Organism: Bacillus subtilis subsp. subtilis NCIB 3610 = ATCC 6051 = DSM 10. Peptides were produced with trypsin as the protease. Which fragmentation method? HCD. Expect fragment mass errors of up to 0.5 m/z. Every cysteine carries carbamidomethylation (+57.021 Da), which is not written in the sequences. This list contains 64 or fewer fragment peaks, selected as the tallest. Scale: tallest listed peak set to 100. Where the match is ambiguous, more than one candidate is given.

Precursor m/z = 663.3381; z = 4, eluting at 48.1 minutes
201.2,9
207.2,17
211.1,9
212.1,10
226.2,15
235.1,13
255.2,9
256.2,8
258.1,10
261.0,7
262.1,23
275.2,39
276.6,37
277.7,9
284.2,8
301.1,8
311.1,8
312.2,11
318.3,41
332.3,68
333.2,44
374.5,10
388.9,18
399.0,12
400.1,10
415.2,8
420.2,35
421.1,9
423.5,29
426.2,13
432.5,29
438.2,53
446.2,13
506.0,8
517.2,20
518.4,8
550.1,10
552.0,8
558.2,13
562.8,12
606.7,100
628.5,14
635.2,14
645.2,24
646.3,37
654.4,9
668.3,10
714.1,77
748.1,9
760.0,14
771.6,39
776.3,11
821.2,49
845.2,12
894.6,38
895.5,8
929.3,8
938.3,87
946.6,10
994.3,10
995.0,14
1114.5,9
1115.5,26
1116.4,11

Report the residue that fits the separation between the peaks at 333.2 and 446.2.
A gap of 113.0 fits leucine or isoleucine (L/I), residue mass 113.1.

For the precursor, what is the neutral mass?
From (m/z − 1.00728) × 4 we get 2649.323 Da.

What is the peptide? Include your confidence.
HHYPQISFVDIRPADDIEAIADK
How sure: 0.99
Other candidates: none

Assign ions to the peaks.
262.1	y2
275.2	b2
332.3	b5^2
333.2	y3
388.9	b6^2
420.2	b3-18
421.1	b3-18 isotope
438.2	b3
446.2	y4
517.2	y5 or b4-18
645.2	b5-18
646.3	y6
714.1	y13^2
771.6	y14^2
776.3	b6
821.2	y15^2
894.6	y16^2
938.3	y17^2
946.6	b16^2

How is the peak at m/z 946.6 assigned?
The ion b16^2 gives the peak at m/z 946.6; it corresponds to the first 16 residues (HHYPQISFVDIRPADD), charge 2+.

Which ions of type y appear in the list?
y2, y3, y4, y6, y13, y14, y15, y16 and y17.